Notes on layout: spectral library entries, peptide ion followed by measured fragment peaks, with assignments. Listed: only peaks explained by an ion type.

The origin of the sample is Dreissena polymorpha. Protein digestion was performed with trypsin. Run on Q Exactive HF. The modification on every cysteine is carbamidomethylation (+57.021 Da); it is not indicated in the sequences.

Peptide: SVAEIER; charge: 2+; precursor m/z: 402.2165
60.045 / 16 [a1]
72.081 / 347 [Imm-V]
84.045 / 13 [Imm-E-H2O]
86.097 / 220 [Imm-L/I]
102.056 / 10 [Imm-E]
112.087 / 14 [Imm-R-NH3]
158.092 / 65 [y1-NH3]
159.113 / 999 [a2]
175.119 / 169 [y1]
187.108 / 285 [b2]
258.144 / 54 [b3]
287.135 / 16 [y2-NH3]
304.161 / 552 [y2]
387.186 / 10 [b4]
617.325 / 277 [y5]
How sure: 90%

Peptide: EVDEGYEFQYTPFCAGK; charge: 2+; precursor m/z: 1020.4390
187.071 / 28 [int EG]
193.097 / 55 [int GY-CO]
201.123 / 163 [a2]
204.135 / 118 [y2]
211.108 / 96 [b2-H2O]
217.082 / 29 [int DE-CO]
217.133 / 31 [int PF-CO]
221.092 / 58 [int GY]
229.118 / 40 [b2]
245.077 / 198 [int DE]
245.128 / 33 [int PF]
275.171 / 107 [y3]
276.134 / 58 [int FQ]
284.087 / 33 [int DEG-H2O]
293.113 / 85 [int YE]
302.098 / 305 [int DEG]
326.135 / 160 [b3-H2O]
332.123 / 32 [int EGY-H2O]
344.146 / 49 [b3]
350.134 / 73 [int EGY]
405.160 / 149 [int PFC]
435.203 / 249 [y4]
455.176 / 37 [b4-H2O]
465.161 / 38 [int DEGY]
476.197 / 87 [int PFCA]
506.208 / 31 [int TPFC]
512.199 / 120 [b5-H2O]
530.205 / 31 [b5]
533.216 / 48 [int PFCAG]
582.271 / 71 [y5]
665.276 / 28 [a6]
675.262 / 42 [b6-H2O]
679.324 / 999 [y6]
693.273 / 32 [b6]
762.360 / 36 [y7-H2O]
780.371 / 325 [y7]
804.304 / 34 [b7-H2O]
822.313 / 35 [b7]
925.423 / 29 [y8-H2O]
943.433 / 232 [y8]
1053.491 / 44 [y9-H2O]
1054.467 / 114 [y9-NH3]
1071.493 / 110 [y9]
1218.562 / 247 [y10]
1347.604 / 139 [y11]
1567.689 / 80 [y13]
How sure: 99%

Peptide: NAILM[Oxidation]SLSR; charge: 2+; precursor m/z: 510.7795
86.097 / 999 [Imm-L/I]
87.056 / 96 [a1]
158.092 / 877 [a2]
169.061 / 22 [b2-NH3]
175.119 / 272 [y1]
186.087 / 623 [b2]
199.180 / 76 [int IL-CO]
201.124 / 25 [int SL]
227.175 / 25 [int IL]
245.125 / 31 [y2-NH3]
262.151 / 90 [y2]
271.176 / 34 [a3]
281.161 / 38 [b3-H2O]
282.145 / 90 [b3-NH3]
299.171 / 373 [b3]
375.233 / 39 [y3]
462.267 / 263 [y4]
545.302 / 320 [y5-CH4SO]
609.300 / 272 [y5]
658.387 / 742 [y6-CH4SO]
722.387 / 363 [y6]
771.470 / 390 [y7-CH4SO]
835.466 / 146 [y7]
How sure: 99%

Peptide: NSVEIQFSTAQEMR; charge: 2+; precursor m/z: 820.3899
120.081 / 35 [Imm-F]
158.092 / 42 [y1-NH3]
159.112 / 90 [int SV-CO]
174.087 / 199 [a2]
175.119 / 253 [y1]
184.072 / 136 [b2-H2O]
187.107 / 113 [int SV]
201.123 / 75 [int VE-CO]
202.082 / 530 [b2]
229.118 / 209 [int VE]
242.149 / 114 [int IQ]
273.156 / 105 [a3]
283.140 / 421 [b3-H2O]
284.122 / 130 [b3-NH3]
289.131 / 40 [y2-NH3]
301.150 / 696 [b3]
306.159 / 314 [y2]
316.148 / 92 [int SVE]
342.201 / 71 [int VEI]
412.181 / 90 [b4-H2O]
413.168 / 123 [b4-NH3]
430.192 / 515 [b4]
435.201 / 104 [y3]
526.255 / 32 [b5-NH3]
540.252 / 35 [y9-H2O^2]
543.276 / 32 [b5]
563.258 / 122 [y4]
634.298 / 204 [y5]
735.340 / 229 [y6]
822.378 / 645 [y7]
969.448 / 912 [y8]
1079.489 / 169 [y9-H2O]
1080.480 / 274 [y9-NH3]
1097.504 / 999 [y9]
1193.565 / 34 [y10-NH3]
1210.589 / 598 [y10]
1321.610 / 69 [y11-H2O]
1322.615 / 91 [y11-NH3]
1339.632 / 640 [y11]
1438.694 / 72 [y12]
1439.704 / 82 [y12+i]
How sure: 99%

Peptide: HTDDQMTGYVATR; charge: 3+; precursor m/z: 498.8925
104.053 / 367 [Imm-M]
110.072 / 973 [Imm-H]
136.076 / 999 [Imm-Y]
158.092 / 64 [y1-NH3]
175.119 / 513 [y1]
211.118 / 55 [a2]
239.114 / 237 [b2]
259.140 / 62 [y2-NH3]
276.165 / 86 [y2]
347.203 / 621 [y3]
375.203 / 80 [y7-H2O^2]
446.270 / 675 [y4]
451.162 / 142 [b4-H2O]
469.167 / 211 [b4]
569.228 / 81 [a5]
579.215 / 83 [b5-H2O]
597.223 / 549 [b5]
609.333 / 305 [y5]
652.267 / 60 [b12-NH3^2]
666.355 / 731 [y6]
728.267 / 81 [b6]
767.404 / 398 [y7]
898.436 / 57 [y8]
How sure: 99%